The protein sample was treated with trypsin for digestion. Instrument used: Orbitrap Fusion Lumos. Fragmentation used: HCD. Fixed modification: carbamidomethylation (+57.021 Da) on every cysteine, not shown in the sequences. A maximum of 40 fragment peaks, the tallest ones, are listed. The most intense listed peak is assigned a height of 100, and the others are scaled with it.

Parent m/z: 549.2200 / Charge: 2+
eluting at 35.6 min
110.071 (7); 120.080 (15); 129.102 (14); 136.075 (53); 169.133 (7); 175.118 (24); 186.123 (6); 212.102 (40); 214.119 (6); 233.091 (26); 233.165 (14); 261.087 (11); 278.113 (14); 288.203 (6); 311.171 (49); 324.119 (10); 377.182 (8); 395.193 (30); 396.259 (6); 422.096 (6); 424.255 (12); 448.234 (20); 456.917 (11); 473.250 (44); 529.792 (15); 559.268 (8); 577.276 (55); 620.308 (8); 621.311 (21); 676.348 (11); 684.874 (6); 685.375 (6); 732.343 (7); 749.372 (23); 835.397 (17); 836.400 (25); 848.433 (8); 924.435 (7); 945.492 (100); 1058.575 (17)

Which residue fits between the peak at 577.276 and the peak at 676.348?
Measured gap 99.072 versus residue mass 99.068: a match to valine (V).

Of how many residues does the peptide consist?
The peptide has 8 residues.

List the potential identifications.
[-17.0265]-QET[+79.9663]VECLR
Estimated probability: 0.99

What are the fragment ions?
577.276 is y4 | 175.118 is y1 | 448.234 is y3 | 676.348 is y5 | 324.119 is b3-H3PO4 | 559.268 is y4-H2O | 288.203 is y2 | 422.096 is b3
Another precursor seems to contribute: YNPNVLPVQCTGKR (3+), giving 278.113 is b2 | 621.311 is y5 | 749.372 is y6 | 945.492 is y8 | 1058.575 is y9